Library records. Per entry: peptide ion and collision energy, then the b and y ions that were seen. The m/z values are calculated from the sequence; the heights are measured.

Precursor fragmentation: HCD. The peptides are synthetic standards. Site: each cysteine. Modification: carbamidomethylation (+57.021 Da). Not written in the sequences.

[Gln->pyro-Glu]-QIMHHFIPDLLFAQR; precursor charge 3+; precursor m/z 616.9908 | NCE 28
1. peak 175.119 40 = y1
2. peak 261.145 60 = y4²⁺
3. peak 303.178 60 = y2
4. peak 317.687 50 = y5²⁺
5. peak 374.215 320 = y3
6. peak 389.179 270 = b6²⁺
7. peak 445.721 250 = b7²⁺
8. peak 480.269 899 = y8²⁺
9. peak 493.223 40 = b4
10. peak 494.247 20 = b8²⁺
11. peak 521.283 999 = y4
12. peak 536.811 50 = y9²⁺
13. peak 551.761 450 = b9²⁺
14. peak 608.303 310 = b10²⁺
15. peak 630.282 210 = b5
16. peak 634.367 440 = y5
17. peak 664.845 70 = b11²⁺
18. peak 747.451 220 = y6
19. peak 777.350 460 = b6
20. peak 862.478 210 = y7
21. peak 890.434 819 = b7
22. peak 959.531 659 = y8
23. peak 1072.615 10 = y9
24. peak 1102.514 150 = b9
25. peak 1215.598 130 = b10
26. peak 1328.682 30 = b11

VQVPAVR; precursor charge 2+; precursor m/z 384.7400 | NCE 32
1. peak 175.119 200 = y1
2. peak 221.642 130 = y4²⁺
3. peak 228.134 619 = b2
4. peak 274.187 30 = y2
5. peak 327.203 20 = b3
6. peak 345.224 50 = y3
7. peak 442.277 999 = y4
8. peak 541.346 659 = y5
9. peak 669.404 140 = y6

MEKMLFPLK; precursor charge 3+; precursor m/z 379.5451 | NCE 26
1. peak 147.113 350 = y1
2. peak 179.128 180 = y3²⁺
3. peak 252.663 50 = y4²⁺
4. peak 260.197 240 = y2
5. peak 261.090 60 = b2
6. peak 317.159 20 = b5²⁺
7. peak 357.250 999 = y3
8. peak 389.185 90 = b3
9. peak 438.772 70 = y7²⁺
10. peak 503.294 70 = y8²⁺
11. peak 504.318 300 = y4
12. peak 520.226 120 = b4
13. peak 617.402 110 = y5
14. peak 633.310 180 = b5
15. peak 748.443 200 = y6
16. peak 780.378 40 = b6

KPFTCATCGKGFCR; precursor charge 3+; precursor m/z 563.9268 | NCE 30
1. peak 175.119 90 = y1
2. peak 226.155 80 = b2
3. peak 334.171 30 = y5²⁺
4. peak 335.150 50 = y2
5. peak 362.682 40 = y6²⁺
6. peak 373.223 20 = b3
7. peak 403.697 20 = b7²⁺
8. peak 442.697 60 = y7²⁺
9. peak 474.271 20 = b4
10. peak 482.218 40 = y3
11. peak 493.221 50 = y8²⁺
12. peak 528.739 30 = y9²⁺
13. peak 539.240 420 = y4
14. peak 604.781 10 = b11²⁺
15. peak 608.755 150 = y10²⁺
16. peak 634.302 30 = b5
17. peak 659.279 440 = y11²⁺
18. peak 667.334 50 = y5
19. peak 678.315 30 = b12²⁺
20. peak 705.339 50 = b6
21. peak 724.356 190 = y6
22. peak 732.813 400 = y12²⁺
23. peak 781.339 999 = y13²⁺
24. peak 806.387 50 = b7
25. peak 884.387 130 = y7
26. peak 966.417 20 = b8
27. peak 985.434 90 = y8
28. peak 1023.439 50 = b9
29. peak 1056.471 50 = y9
30. peak 1216.502 40 = y10
31. peak 1317.550 40 = y11
32. peak 1464.618 10 = y12

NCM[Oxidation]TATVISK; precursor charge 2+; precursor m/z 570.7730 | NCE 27
1. peak 147.113 170 = y1
2. peak 234.145 779 = y2
3. peak 275.081 729 = b2
4. peak 347.229 420 = y3
5. peak 422.116 160 = b3
6. peak 433.736 50 = y8²⁺
7. peak 446.297 170 = y4
8. peak 513.752 999 = y9²⁺
9. peak 523.164 60 = b4
10. peak 547.345 340 = y5
11. peak 594.201 50 = b5
12. peak 618.382 390 = y6
13. peak 695.249 50 = b6
14. peak 719.430 769 = y7
15. peak 794.317 50 = b7
16. peak 866.465 829 = y8
17. peak 907.401 50 = b8
18. peak 994.433 20 = b9
19. peak 1026.496 40 = y9

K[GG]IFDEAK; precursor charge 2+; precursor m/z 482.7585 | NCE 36
1. peak 147.113 260 = y1
2. peak 218.150 440 = y2
3. peak 347.193 170 = y3
4. peak 356.229 40 = b2
5. peak 462.219 180 = y4
6. peak 503.298 20 = b3
7. peak 609.288 999 = y5
8. peak 618.325 30 = b4
9. peak 722.372 400 = y6
10. peak 747.367 30 = b5

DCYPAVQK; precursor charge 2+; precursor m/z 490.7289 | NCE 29
1. peak 147.113 40 = y1
2. peak 271.668 40 = y5²⁺
3. peak 275.171 110 = y2
4. peak 276.065 639 = b2
5. peak 353.200 20 = y6²⁺
6. peak 374.240 90 = y3
7. peak 433.215 30 = y7²⁺
8. peak 439.128 40 = b3
9. peak 445.277 60 = y4
10. peak 542.330 999 = y5
11. peak 607.218 10 = b5
12. peak 705.393 609 = y6

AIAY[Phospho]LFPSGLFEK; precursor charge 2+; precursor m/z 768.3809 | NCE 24
1. peak 147.113 20 = y1
2. peak 185.128 120 = b2
3. peak 256.166 100 = b3
4. peak 276.155 20 = y2
5. peak 423.224 40 = y3
6. peak 499.195 240 = b4
7. peak 593.329 30 = y5
8. peak 612.279 220 = b5
9. peak 676.320 400 = y11²⁺
10. peak 680.361 60 = y6
11. peak 732.862 40 = y12²⁺
12. peak 759.348 280 = b6
13. peak 777.414 999 = y7
14. peak 856.400 20 = b7
15. peak 924.483 450 = y8
16. peak 1037.567 260 = y9
17. peak 1113.538 30 = b10
18. peak 1280.596 180 = y10
19. peak 1351.633 170 = y11